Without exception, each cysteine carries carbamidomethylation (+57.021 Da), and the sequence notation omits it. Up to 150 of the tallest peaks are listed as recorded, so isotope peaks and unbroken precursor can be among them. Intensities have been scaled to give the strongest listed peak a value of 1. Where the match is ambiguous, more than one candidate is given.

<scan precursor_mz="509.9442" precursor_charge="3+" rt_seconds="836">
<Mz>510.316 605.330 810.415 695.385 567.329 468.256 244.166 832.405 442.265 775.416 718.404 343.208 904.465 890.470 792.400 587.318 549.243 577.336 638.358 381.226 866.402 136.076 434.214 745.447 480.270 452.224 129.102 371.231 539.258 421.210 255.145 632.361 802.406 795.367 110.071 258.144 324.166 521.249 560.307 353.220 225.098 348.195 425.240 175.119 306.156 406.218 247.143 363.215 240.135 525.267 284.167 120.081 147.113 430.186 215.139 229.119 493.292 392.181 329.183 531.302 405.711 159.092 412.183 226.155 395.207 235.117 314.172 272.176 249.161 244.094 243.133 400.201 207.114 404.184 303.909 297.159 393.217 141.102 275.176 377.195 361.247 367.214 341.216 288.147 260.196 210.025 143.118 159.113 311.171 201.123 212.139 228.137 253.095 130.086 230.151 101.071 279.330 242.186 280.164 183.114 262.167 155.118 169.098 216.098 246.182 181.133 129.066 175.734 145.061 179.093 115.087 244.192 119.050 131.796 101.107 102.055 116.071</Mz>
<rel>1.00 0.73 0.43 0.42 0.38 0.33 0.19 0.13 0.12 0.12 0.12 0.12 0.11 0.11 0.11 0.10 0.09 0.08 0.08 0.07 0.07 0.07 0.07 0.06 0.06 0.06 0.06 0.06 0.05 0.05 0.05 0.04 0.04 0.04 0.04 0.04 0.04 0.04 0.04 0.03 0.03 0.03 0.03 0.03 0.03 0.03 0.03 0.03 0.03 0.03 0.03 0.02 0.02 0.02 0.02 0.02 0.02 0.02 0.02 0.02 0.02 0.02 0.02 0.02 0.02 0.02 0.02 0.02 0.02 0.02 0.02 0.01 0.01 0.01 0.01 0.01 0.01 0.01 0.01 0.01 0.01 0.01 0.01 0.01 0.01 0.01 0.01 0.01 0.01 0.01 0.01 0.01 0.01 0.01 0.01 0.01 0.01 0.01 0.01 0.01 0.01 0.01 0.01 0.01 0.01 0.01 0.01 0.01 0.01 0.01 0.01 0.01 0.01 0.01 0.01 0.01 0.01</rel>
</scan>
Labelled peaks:
- y1 +K, 147.113
- y2 +P, 244.166
- y3 +H, 381.226
- y4 +S, 468.256
- y5 +V, 567.329
- y5++, 284.167
- y6 +A, 638.358
- y7 +G, 695.385
- y7++, 348.195
- y8 +D, 810.415
- y8++, 405.711
- b2 +KE, 258.144
- b3 +L, 371.231
- b4 +A, 442.265
- b5 +Y, 605.330
- b6 +L, 718.404
- b8 +DG, 890.470
- y1-H2O, 129.102
- y1-NH3, 130.086
- y2-H2O, 226.155
- y3-H2O, 363.215
- y6-NH3++, 311.171
- y8-H2O, 792.400
- b2-H2O, 240.135
- b3-H2O, 353.220
- b4-NH3, 425.240
- b5-H2O, 587.318
- a1, 101.107
- a2, 230.151
- a5, 577.336
- int. GA-CO, 101.071
- int. GA, 129.066
- int. LD-CO, 201.123
- int. EL-CO, 215.139
- int. SH, 225.098
- int. GAV, 228.137
- int. LD, 229.119
- int. HP, 235.117
- int. EL, 243.133
- int. DGA, 244.094
- int. VSH-H2O, 306.156
- int. ELA, 314.172
- int. VSH, 324.166
- int. YLD, 392.181
- int. AVSH, 395.207
- imm E, 102.055
- imm H, 110.071
- imm Y, 136.076
Call: KELAYLDGAVSHPK (99%)
Mods: none | Chemical formula: C69H110N18O21 | Calculated monoisotopic mass: 1526.8093 Da | Cleavages seen: 12 of 13 | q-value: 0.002 | Precursor neutral mass: 1526.811 Da | Cleavage: one end was not made by the enzyme

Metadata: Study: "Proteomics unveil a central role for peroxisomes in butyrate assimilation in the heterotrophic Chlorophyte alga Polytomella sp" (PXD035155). Sample species: Polytomella sp. SAG 198.80. Conditions of this sample: strain: SAG 198.80; material: cells; medium: HBP medium with butyrate (1 gC/L); time: exponential growth phase. The peptides come from proteins digested with trypsin. Spectra from Q Exactive HF.